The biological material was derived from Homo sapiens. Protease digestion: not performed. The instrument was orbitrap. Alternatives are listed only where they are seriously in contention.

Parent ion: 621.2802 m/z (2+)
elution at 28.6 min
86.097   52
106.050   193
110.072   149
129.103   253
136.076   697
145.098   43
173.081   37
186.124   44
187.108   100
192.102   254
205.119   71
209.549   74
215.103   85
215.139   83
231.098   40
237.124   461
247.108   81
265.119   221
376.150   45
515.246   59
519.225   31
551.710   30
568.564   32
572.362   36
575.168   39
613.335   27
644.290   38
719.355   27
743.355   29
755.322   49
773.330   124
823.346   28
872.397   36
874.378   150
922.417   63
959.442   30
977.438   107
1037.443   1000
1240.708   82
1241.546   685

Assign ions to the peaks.
y1 (106.05); imm(Y) (136.08); int GK (186.12); y2-H2O (187.11); y2 (205.12); int DV (215.10); int TE (231.10); a2 (237.12); b2-H2O (247.11); b2 (265.12); b3-H2O (376.15); b9^2 (519.23); y7 (719.36); b7 (823.35); b8 (922.42); y9-H2O (959.44); y9 (977.44); b9 (1037.44); prec (1241.55)

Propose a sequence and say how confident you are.
YTEEGKDVDVS
P(correct): 0.99

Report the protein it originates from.
Transcriptional repressor CTCF (CTCF, P49711), residues 214 to 224.